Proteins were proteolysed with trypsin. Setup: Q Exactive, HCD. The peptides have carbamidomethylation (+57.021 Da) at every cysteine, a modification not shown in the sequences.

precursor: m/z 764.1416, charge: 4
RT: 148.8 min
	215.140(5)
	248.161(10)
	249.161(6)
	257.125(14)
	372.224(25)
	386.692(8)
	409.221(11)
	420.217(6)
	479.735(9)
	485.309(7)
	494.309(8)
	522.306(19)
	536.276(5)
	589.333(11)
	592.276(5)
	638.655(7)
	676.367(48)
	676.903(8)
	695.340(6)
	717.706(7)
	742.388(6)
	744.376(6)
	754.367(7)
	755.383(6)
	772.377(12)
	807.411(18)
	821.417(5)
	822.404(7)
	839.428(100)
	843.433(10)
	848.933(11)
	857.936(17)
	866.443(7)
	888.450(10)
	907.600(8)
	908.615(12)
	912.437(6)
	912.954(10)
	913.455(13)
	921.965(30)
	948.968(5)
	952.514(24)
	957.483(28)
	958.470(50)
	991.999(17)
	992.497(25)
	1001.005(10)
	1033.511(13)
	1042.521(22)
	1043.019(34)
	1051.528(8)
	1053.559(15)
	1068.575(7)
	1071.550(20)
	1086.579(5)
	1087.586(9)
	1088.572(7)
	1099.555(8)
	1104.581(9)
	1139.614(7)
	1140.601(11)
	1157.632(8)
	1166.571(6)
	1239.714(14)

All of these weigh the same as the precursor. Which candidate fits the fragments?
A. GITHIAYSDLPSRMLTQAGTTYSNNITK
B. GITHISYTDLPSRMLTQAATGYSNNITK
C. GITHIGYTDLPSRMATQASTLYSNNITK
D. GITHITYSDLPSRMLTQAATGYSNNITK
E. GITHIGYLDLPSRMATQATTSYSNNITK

Answer: C, GITHIGYTDLPSRMATQASTLYSNNITK.

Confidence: 99%
Peak annotations:
m/z 839.428: y7+
m/z 958.470: b9+
m/z 676.367: y6+
m/z 1043.019: b20-NH3++
m/z 921.965: b17++
m/z 957.483: b18++
m/z 992.497: b19-NH3++
m/z 952.514: y8+
m/z 1042.521: b20-H2O++
m/z 1071.550: b10+
m/z 522.306: b5+
m/z 807.411: b15++
m/z 857.936: b16++
m/z 991.999: y18++
m/z 1053.559: y9+
m/z 913.455: b17-NH3++
m/z 848.933: b16-H2O++
m/z 409.221: b4+
m/z 589.333: y5+
m/z 1140.601: y10+
m/z 248.161: y2+
m/z 843.433: b8+
m/z 912.954: b17-H2O++
m/z 1001.005: b19++
m/z 479.735: b9++
m/z 494.309: a5+
m/z 1051.528: b20++
m/z 1099.555: b21-NH3++
m/z 822.404: b23+++
m/z 638.655: b18+++
m/z 742.388: b7+
m/z 420.217: y7++
m/z 948.968: b18-NH3++
m/z 215.140: int. IT
m/z 536.276: b10++
m/z 821.417: y7-H2O+